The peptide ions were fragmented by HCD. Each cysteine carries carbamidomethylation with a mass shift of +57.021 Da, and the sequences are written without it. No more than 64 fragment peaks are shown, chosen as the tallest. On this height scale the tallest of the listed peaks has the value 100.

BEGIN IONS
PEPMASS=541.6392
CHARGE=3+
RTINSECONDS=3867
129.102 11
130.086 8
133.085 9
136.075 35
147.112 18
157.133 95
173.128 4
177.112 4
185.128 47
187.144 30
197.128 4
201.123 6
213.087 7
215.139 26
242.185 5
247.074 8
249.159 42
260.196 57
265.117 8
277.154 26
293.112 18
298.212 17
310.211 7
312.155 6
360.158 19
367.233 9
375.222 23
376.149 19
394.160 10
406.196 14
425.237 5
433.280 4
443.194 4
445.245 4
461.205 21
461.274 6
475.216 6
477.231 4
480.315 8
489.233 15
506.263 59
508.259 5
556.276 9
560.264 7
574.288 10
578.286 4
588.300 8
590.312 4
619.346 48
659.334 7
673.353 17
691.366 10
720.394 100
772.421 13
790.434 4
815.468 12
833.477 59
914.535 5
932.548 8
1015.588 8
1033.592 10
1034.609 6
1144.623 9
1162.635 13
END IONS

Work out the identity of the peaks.
y1 = 147.112, y2 = 260.196, y3 = 375.222, y4 = 506.263, y5 = 619.346, y6 = 720.394, y7 = 833.477, y8 = 932.548, y9 = 1033.592, y10 = 1162.635, b2 = 185.128, b3 = 298.212, b4 = 461.274, b5 = 590.312, b6 = 691.366, b7 = 790.434, y1-H2O = 129.102, y1-NH3 = 130.086, y2-H2O = 242.185, y4-NH3 = 489.233, y7-H2O = 815.468, y8-H2O = 914.535, y9-H2O = 1015.588, y10-H2O = 1144.623, b6-H2O = 673.353, b7-H2O = 772.421, a2 = 157.133, a4 = 433.280, internal TV-CO = 173.128, internal LT-CO = 187.144, internal LT-H2O = 197.128, internal TV = 201.123, internal LT = 215.139, internal MD = 247.074, internal LY-CO = 249.159, internal YE-CO = 265.117, internal LY = 277.154, internal YE = 293.112, internal IMD = 360.158, internal YET-H2O = 376.149, internal YET = 394.160, internal LYE = 406.196, internal TIMD = 461.205, immonium Y = 136.075

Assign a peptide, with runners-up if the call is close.
1) AILYETVLTIMDIK: 0.99

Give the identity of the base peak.
At m/z 720.394: y6, corresponding to the last 6 residues (TIMDIK), charge 1+.